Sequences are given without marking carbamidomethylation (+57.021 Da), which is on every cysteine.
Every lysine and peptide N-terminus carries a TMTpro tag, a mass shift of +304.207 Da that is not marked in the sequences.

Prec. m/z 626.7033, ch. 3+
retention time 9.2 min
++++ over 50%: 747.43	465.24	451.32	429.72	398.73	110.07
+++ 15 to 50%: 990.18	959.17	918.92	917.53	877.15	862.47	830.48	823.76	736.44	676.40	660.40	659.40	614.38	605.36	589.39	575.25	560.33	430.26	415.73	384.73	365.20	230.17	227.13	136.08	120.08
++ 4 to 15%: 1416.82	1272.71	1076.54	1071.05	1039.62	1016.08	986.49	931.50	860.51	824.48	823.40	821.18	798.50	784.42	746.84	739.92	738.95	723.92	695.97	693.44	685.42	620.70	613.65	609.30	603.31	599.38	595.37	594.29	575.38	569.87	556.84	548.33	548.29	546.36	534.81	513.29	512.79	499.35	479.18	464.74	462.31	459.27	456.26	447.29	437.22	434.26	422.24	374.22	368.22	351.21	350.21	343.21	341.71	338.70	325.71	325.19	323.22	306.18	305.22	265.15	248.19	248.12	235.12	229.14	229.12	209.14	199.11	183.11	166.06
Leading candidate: AAGTAAIGYLAYK
Reliability: 99%
Runners-up: none
Modifications: only the fixed ones
Monoisotopic mass: 1877.0908 Da
Precursor error: -1.4 ppm
Share of listed intensity explained: 23%
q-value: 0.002
Species: Homo sapiens
Precursor neutral mass: 1877.088 Da
Specificity: one end was not made by the enzyme
Order not shown by the fragments: A1-A2, G3-T4
Ion assignments: 136.08 [imm Y], 305.22 [tag ion], 343.21 [y3++], 447.29 [b2+], 451.32 [y1+], 605.36 [b4+], 614.38 [y2+], 620.70 [prec-H2O+++], 676.40 [b5+], 685.42 [y3+], 747.43 [b6+], 798.50 [y4+], 860.51 [b7+], 917.53 [b8+]

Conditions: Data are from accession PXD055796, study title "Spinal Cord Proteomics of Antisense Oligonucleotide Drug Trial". Species sampled: Homo sapiens. Sample details: run type: fraction series; material: spinal cord tissue; extract: high-pH reversed-phase peptide fraction; fraction: 23. Digestion protease: trypsin. Setup: Orbitrap Astral, HCD.